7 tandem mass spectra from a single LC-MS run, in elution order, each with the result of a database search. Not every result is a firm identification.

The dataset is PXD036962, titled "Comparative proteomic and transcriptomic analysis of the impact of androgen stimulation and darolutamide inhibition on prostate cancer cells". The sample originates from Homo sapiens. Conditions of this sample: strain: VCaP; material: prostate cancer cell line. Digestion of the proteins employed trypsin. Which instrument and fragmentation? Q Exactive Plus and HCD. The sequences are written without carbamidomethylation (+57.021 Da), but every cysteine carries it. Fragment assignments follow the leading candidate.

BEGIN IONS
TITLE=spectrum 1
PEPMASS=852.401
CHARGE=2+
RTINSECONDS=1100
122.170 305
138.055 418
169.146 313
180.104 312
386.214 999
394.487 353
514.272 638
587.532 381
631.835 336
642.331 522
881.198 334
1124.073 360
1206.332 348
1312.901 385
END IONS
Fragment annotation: y5 514.272
Best hit: RREM[Oxidation]DDGLAEGGPQR as its M+1 isotope - 0.60

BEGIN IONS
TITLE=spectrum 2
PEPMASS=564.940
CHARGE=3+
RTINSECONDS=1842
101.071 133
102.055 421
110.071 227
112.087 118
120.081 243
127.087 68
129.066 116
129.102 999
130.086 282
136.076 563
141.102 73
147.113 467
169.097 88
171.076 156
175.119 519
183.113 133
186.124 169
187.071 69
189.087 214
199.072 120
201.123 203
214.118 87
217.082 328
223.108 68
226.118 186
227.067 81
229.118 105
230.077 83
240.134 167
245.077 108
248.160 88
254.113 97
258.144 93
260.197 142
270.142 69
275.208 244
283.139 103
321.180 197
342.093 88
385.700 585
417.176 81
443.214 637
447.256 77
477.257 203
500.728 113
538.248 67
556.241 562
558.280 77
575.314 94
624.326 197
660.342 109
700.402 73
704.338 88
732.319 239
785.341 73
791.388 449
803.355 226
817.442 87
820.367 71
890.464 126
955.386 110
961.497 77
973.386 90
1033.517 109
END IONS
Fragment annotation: y1 147.113; y2 275.208; y4 447.256; y5 575.314; y7 791.388; y8 890.464; y9 961.497; b6 732.319; b7 803.355; y1-H2O 129.102; y1-NH3 130.086; b2-H2O 254.113; b3-H2O 417.176; b7-H2O 785.341; internal PAA 240.134; internal AVS 258.144; imm(Q) 101.071; imm(E) 102.055; imm(Y) 136.076
Best hit: [Formyl]-DKYEPAAVSEQGDKK - 0.90
Calculated mass: 1691.8002 Da; Backbone bonds with an ion: 7 of 14; Protein match: Sodium/potassium-transporting ATPase subunit alpha-1 (ATP1A1, P05023); Residues: 8-22

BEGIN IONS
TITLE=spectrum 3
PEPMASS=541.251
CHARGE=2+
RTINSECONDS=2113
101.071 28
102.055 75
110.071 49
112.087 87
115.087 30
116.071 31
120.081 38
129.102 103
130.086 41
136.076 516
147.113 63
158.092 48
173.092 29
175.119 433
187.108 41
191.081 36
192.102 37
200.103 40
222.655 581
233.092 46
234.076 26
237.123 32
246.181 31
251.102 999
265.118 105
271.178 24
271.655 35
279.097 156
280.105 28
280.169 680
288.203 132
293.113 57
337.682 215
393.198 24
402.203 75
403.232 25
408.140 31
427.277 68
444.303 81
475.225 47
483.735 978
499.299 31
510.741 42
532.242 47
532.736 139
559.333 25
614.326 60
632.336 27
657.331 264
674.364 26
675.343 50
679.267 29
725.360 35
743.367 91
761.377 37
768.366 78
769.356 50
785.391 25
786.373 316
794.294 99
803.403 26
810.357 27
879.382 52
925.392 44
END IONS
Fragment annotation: y1 175.119; y2 288.203; y3 444.303; y4 559.333; y4²⁺ 280.169; y5 674.364; y5²⁺ 337.682; y6 803.403; y6²⁺ 402.203; y7²⁺ 483.735; b2 279.097; b3 408.140; b6 794.294; y1-NH3 158.092; y2-NH3 271.178; y3-NH3 427.277; y4-NH3²⁺ 271.655; y5-NH3 657.331; y6-H2O 785.391; y6-NH3 786.373; y6-H2O²⁺ 393.198; y7-NH3²⁺ 475.225; a2 251.102; precursor-H2O²⁺ 532.242; precursor-NH3²⁺ 532.736; internal YE-CO 265.118; internal YE 293.113; imm(E) 102.055; imm(R-NH3) 112.087; imm(Y) 136.076
Best hit: DYEDDRLR - 0.99
Calculated mass: 1080.4836 Da; Backbone bonds with an ion: 7 of 7; Protein match: Matrin-3 (MATR3, P43243); Residues: 218-225; Peptide ends: one end was not made by the enzyme

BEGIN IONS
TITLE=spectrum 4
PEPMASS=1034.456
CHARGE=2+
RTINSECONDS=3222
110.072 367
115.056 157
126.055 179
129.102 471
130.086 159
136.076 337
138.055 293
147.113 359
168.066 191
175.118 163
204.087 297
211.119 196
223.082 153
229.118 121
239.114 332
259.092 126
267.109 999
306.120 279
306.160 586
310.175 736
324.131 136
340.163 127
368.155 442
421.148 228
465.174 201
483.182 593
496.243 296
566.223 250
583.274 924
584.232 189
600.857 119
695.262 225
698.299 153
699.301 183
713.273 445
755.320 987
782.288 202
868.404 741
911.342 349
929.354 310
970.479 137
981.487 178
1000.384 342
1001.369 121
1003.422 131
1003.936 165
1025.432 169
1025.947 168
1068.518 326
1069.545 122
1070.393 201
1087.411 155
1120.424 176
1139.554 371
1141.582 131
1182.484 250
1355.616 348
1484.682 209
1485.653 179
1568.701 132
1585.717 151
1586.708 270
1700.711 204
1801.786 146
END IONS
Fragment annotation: y1 147.113; y2 310.175; y4 496.243; y5 583.274; y6 698.299; y7 755.320; y8 868.404; y9 981.487; y10 1068.518; y11 1139.554; y13 1355.616; y14 1484.682; y15 1585.717; y17 1801.786; b2 267.109; b3 368.155; b4 483.182; b5 584.232; b6 713.273; b8 929.354; b9 1000.384; b10 1087.411; y1-H2O 129.102; y1-NH3 130.086; y15-NH3 1568.701; b4-H2O 465.174; b5-H2O 566.223; b6-H2O 695.262; b7-H2O 782.288; b8-H2O 911.342; b11-H2O 1182.484; a2 239.114; a3 340.163; precursor-NH3²⁺ 1025.947; imm(H) 110.072; imm(Y) 136.076; y15 M+1 1586.708
Best hit: [Formyl]-THTDTESEASILGDSGEYK - 0.85
Calculated mass: 2066.8916 Da; Backbone bonds with an ion: 15 of 18; Protein match: Peptidyl-tRNA hydrolase 2, mitochondrial (PTRH2, Q9Y3E5); Residues: 48-66

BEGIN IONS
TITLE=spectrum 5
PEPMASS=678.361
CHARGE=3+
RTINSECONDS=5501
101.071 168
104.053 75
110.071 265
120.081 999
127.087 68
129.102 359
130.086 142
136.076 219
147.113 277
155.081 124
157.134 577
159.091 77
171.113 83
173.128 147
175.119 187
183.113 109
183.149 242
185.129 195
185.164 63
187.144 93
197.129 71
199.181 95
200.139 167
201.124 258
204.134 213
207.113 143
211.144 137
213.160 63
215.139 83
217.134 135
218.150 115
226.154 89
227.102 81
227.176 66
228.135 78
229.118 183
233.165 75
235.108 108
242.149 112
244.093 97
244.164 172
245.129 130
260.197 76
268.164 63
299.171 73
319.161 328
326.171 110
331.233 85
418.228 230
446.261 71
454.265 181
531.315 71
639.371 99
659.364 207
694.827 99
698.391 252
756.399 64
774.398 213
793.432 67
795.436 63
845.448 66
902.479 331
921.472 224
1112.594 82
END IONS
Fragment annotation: y1 147.113; y2 204.134; y3 319.161; y4 418.228; y5 531.315; y7 659.364; y8 774.398; y9 921.472; b2 226.154; b4 454.265; b6 698.391; b7 845.448; b8 902.479; b10 1112.594; y1-H2O 129.102; y1-NH3 130.086; y8-H2O 756.399; internal GAI 242.149; internal DGA 244.093; internal GPL 268.164; internal PEV 326.171; imm(F) 120.081
Best hit: KPEVPFFGPLFDGAIVS[Formyl]GK - 0.90
Calculated mass: 2032.0670 Da; Backbone bonds with an ion: 13 of 18; Protein match: Ral GTPase-activating protein subunit alpha-2 (RALGAPA2, Q2PPJ7); Residues: 1787-1805

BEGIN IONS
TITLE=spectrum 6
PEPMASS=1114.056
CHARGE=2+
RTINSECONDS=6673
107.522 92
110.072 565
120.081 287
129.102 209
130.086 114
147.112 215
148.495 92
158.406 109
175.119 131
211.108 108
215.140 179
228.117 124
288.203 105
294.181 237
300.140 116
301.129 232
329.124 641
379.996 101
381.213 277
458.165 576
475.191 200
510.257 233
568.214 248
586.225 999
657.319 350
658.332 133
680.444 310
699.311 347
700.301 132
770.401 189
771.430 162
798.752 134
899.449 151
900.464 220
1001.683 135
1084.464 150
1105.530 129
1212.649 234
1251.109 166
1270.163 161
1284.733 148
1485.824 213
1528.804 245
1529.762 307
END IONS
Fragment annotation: y1 147.112; y2 294.181; y3 381.213; y4 510.257; y5 657.319; y6 770.401; y7 899.449; y10 1212.649; y13 1528.804; b2 329.124; b3 458.165; b4 586.225; b5 699.311; y1-H2O 129.102; y1-NH3 130.086; b4-H2O 568.214; b9-H2O 1084.464; a2 301.129; precursor-NH3²⁺ 1105.530; imm(H) 110.072; imm(F) 120.081
Best hit: [Formyl]-YHEQLSTQSLIELFESFK - 0.85
Calculated mass: 2226.0845 Da; Backbone bonds with an ion: 12 of 17; Protein match: Clathrin heavy chain 1 (CLTC, Q00610); Residues: 689-706

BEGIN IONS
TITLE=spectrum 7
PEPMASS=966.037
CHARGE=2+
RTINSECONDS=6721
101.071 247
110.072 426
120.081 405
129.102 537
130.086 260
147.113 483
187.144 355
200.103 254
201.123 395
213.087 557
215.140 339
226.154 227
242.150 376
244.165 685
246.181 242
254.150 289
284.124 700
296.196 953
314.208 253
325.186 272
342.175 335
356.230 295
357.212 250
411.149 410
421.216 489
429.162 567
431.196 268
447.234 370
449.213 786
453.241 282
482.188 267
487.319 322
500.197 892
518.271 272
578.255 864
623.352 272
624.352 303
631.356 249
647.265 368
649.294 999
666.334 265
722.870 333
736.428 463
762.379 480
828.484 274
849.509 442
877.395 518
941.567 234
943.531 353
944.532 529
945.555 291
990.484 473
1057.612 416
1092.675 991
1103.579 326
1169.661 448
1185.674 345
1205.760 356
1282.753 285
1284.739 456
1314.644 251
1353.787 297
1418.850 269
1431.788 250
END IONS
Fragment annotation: y1 147.113; y2 246.181; y4 487.319; y7 828.484; y8 941.567; y11 1282.753; y12 1353.787; b4 449.213; b5 578.255; b6 649.294; b7 762.379; b8 877.395; b9 990.484; b10 1103.579; b12²⁺ 666.334; b13²⁺ 722.870; y1-H2O 129.102; y1-NH3 130.086; y3-H2O 356.230; y3-NH3 357.212; b4-H2O 431.196; b12-NH3 1314.644; a2 215.140; a4 421.216; internal INN 342.175; imm(Q) 101.071; imm(H) 110.072
Best hit: EIS[Dehydrated]HEAIDLINNLLQVK - 0.50; E[Dehydrated]ISHEAIDLINNLLQVK - 0.30; EISHE[Dehydrated]AIDLINNLLQVK - 0.05
The peaks do not settle the modification site.
Protein match: Serine/threonine-protein kinase D1 (PRKD1, Q15139); Residues: 807-823